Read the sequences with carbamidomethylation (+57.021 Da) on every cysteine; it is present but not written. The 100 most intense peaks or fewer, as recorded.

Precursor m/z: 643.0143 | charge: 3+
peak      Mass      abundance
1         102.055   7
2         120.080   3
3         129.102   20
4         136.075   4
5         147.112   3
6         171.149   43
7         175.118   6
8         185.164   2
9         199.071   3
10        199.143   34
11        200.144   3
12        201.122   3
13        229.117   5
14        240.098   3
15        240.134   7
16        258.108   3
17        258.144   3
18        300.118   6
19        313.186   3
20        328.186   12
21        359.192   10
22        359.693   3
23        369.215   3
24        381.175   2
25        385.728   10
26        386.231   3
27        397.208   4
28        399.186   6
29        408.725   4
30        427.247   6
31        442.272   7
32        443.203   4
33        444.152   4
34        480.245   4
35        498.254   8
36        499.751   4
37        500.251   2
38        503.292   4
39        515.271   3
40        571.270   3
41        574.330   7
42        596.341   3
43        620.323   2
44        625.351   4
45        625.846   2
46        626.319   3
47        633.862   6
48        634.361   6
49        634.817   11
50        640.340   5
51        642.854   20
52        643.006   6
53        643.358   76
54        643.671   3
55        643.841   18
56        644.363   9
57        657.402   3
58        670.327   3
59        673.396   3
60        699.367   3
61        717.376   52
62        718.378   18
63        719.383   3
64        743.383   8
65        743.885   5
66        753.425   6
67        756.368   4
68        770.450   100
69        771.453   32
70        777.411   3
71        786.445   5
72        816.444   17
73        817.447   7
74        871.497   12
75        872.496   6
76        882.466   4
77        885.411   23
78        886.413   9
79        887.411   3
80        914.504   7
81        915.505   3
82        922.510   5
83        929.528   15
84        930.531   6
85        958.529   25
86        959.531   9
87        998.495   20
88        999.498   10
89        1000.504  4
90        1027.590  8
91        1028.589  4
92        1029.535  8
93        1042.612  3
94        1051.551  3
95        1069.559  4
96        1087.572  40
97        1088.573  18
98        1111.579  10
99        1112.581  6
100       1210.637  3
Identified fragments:
ion	m/z
imm(E)	102.055
y1-H2O	129.102
y1	147.112
y2-H2O	258.144
int(PSK)	313.186
y6++	359.192
y6++ iso1	359.693
int(IEPG)	397.208
y7++	408.725
int(EPGC)	444.152
b9++	499.751
b9++ iso1	500.251
int(PSKEE)	571.270
b6	596.341
y5	620.323
precursor+++	643.006
y6-H2O	699.367
y6	717.376
y6 iso1	718.378
y6 iso2	719.383
y13++	743.383
y13++ iso1	743.885
b7	756.368
y7	816.444
y7 iso1	817.447
b8	885.411
b8 iso1	886.413
b8 iso2	887.411
y8	929.528
y8 iso1	930.531
b9	998.495
b9 iso1	999.498
b9 iso2	1000.504
y9	1042.612
b10	1111.579
b10 iso1	1112.581
b11	1210.637
Plausible peptides:
  KAIEPGCEIIVPSKEEK [0.99]
PTMs: only the fixed ones
Chemical formula: C84H143N21O28S
Calculated monoisotopic mass: 1926.0132 Da
Precursor mass error: +4.1 ppm
Share of listed intensity explained: 32%
Precursor neutral mass: 1926.021 Da
Residues the ladder does not order: K1-E4, P5-G6, S13-E16
Likely interfering peptide: VVESTPVATAGVR [z=2] - y1 175.118, b2 199.143, b3 328.186, y5 503.292, y6 574.330, y7 673.396, y8 770.450, y9 871.497, y10 958.529, y11 1087.572

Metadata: Protease for the digest: trypsin. The mass spectrometer used was Orbitrap Exploris 480, with HCD as the fragmentation method.